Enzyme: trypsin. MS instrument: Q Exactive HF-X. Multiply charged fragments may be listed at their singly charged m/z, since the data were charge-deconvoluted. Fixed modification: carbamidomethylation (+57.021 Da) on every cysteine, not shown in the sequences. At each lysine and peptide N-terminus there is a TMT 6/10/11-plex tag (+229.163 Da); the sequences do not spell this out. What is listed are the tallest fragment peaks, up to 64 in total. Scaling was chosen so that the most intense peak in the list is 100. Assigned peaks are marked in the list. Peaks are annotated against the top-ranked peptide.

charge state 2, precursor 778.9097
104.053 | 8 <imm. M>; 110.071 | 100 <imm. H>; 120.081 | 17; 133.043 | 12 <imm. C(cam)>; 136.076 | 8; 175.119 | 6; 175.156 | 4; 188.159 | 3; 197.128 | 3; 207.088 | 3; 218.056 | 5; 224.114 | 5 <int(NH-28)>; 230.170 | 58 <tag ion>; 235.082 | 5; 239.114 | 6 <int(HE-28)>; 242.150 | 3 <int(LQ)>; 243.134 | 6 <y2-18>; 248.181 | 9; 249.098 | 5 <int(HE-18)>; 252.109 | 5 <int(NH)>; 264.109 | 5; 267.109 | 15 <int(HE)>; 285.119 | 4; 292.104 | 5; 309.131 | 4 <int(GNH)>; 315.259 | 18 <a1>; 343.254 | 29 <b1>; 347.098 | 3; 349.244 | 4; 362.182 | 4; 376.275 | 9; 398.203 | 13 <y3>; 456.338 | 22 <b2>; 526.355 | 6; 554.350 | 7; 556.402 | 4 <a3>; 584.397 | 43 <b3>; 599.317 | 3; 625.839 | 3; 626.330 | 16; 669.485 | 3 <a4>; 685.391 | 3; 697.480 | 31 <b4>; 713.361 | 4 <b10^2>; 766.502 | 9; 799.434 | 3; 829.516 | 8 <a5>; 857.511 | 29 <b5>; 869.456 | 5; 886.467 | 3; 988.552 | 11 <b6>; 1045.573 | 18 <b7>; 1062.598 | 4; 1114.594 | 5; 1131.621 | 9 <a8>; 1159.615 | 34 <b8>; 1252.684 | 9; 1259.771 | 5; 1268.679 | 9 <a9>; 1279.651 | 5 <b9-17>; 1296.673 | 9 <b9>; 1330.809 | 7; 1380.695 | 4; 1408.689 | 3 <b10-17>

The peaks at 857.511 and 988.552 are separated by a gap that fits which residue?
Taking the difference yields 131.041, in agreement with methionine (M), residue mass 131.040.

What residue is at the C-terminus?
Leucine or isoleucine, i.e. L/I.

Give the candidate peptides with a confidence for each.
{"ILQLCMGNHEL": "high, 99%"}

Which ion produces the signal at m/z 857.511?
The peak at m/z 857.511 is b5: the first 5 residues (ILQLC), charge 1+.

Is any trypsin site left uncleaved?
No site was missed.